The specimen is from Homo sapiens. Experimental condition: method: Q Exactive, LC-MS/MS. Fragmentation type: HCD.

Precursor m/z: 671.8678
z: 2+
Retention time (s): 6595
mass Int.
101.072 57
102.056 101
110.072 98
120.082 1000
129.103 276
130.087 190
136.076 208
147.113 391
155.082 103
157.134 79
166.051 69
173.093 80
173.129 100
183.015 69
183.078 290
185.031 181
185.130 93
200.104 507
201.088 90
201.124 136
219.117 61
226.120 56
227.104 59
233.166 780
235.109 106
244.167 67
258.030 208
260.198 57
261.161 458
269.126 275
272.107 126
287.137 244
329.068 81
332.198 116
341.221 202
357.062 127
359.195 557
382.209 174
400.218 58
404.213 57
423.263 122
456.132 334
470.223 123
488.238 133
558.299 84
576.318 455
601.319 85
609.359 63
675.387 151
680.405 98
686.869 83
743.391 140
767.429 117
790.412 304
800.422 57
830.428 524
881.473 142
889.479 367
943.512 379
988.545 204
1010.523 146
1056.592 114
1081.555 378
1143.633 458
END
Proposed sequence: AQSLISAAIEPDK
P(correct): 99%
Mods: none
Mass error: +5.2 ppm
Matched intensity: 39%
Bonds covered: 9 of 12
Protein match: Serine/arginine-rich splicing factor 11 (SRSF11, Q05519)
Measured neutral mass: 1341.721 Da
Ions assigned: {"359.195": "y3+", "830.428": "y8+", "200.104": "b2+", "1143.633": "y11+", "147.113": "y1+", "943.512": "y9+", "183.078": "b2-NH3+", "129.103": "y1-H2O+", "269.126": "b3-H2O+", "287.137": "b3+", "130.087": "y1-NH3+", "382.209": "b4-H2O+", "743.391": "y7+", "488.238": "y4+", "470.223": "y4-H2O+", "1056.592": "y10+", "102.056": "immonium E", "601.319": "y5+", "400.218": "b4+", "101.072": "immonium Q"}